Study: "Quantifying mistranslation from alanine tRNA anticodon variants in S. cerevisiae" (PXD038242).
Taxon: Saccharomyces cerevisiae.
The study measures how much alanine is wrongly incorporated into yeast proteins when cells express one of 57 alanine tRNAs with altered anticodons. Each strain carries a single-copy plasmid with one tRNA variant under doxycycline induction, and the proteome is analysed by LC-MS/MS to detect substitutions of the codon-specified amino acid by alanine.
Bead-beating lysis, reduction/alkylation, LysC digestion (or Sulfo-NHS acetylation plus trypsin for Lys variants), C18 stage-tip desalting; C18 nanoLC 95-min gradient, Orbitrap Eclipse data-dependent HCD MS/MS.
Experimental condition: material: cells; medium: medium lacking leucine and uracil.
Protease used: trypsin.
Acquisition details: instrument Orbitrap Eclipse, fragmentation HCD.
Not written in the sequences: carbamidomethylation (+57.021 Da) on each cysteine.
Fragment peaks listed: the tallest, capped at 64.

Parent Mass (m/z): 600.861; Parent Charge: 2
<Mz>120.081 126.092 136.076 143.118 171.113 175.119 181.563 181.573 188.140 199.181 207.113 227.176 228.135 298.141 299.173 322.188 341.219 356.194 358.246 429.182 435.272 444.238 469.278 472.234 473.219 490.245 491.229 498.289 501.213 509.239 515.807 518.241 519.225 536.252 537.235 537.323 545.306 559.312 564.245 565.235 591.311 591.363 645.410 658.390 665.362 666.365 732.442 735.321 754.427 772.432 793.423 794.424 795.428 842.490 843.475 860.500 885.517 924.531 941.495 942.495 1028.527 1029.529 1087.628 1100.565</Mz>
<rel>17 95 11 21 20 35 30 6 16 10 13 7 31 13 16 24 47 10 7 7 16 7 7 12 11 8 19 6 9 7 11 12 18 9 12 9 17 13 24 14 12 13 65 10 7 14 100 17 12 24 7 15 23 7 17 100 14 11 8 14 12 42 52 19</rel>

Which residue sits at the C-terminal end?
Arginine (R)

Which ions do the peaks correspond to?
y1 +R (175.119) | y2 +F (322.188) | y3 +L (435.272) | y5 +PL (645.410) | y6 +S (732.442) | y7 +Q (860.500) | y8^2 +K[+42.0106] (515.807) | y9 +G (1087.628) | b2 +IG (171.113) | b3 +K[+42.0106] (341.219) | b4 +Q (469.278) | y7-H2O (842.490) | y7-NH3 (843.475) | a2 (143.118) | internal LL-CO (199.181) | internal LL (227.176) | internal GK[+42.0106] (228.135) | internal K[+42.0106]Q (299.173) | internal GK[+42.0106]Q (356.194) | Imm-F (120.081) | Imm-K(ac)-NH3 (126.092)

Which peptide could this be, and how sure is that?
IGK[+42.0106]QSPLLFR [99%]

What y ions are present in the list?
y1, y2, y3, y5, y6, y7, y8 and y9.

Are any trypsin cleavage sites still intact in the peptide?
It has none.